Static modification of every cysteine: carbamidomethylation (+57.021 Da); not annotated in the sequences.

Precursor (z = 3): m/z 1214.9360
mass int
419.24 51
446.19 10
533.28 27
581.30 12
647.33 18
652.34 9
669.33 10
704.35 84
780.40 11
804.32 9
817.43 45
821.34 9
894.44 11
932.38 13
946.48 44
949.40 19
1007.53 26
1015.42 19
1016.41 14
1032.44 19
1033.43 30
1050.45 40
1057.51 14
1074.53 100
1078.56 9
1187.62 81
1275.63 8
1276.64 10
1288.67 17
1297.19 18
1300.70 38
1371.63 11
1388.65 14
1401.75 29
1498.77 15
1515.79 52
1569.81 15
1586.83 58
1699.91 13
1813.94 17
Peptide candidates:
  TSAADFNNQTPQINQAQNLANTLIQELGNNPFR	firm, 99%
Molecular formula: C155H244N48O54 | Theoretical neutral mass: 3641.7822 Da | Precursor mass error: +1.1 ppm | Explained intensity: 89% | Neutral mass: 3641.786 Da | Order not shown by the fragments: T1-D5, F6-N8, P11-I13, N14-Q17, P31-R33
What each peak is:
- y3, 419.24
- y4, 533.28
- y5, 647.33
- y6, 704.35
- y7, 817.43
- y8, 946.48
- y9, 1074.53
- y10, 1187.62
- y11, 1300.70
- y12, 1401.75
- y13, 1515.79
- y14, 1586.83
- y15, 1699.91
- y16, 1813.94
- y23^2+, 1297.19
- b5, 446.19
- b8, 821.34
- b9, 949.40
- b10, 1050.45
- b13, 1388.65
- y9-NH3, 1057.51
- y13-NH3, 1498.77
- y14-NH3, 1569.81
- y23-NH3^2+, 1288.67
- b8-NH3, 804.32
- b9-NH3, 932.38
- b10-H2O, 1032.44
- b10-NH3, 1033.43
- b13-NH3, 1371.63
- PQINQ internal, 581.30
- PQINQA internal, 652.34

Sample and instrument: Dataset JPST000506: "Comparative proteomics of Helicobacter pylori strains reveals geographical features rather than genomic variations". Conditions of this sample: organism: Helicobacter pylori. Digestion enzyme: trypsin.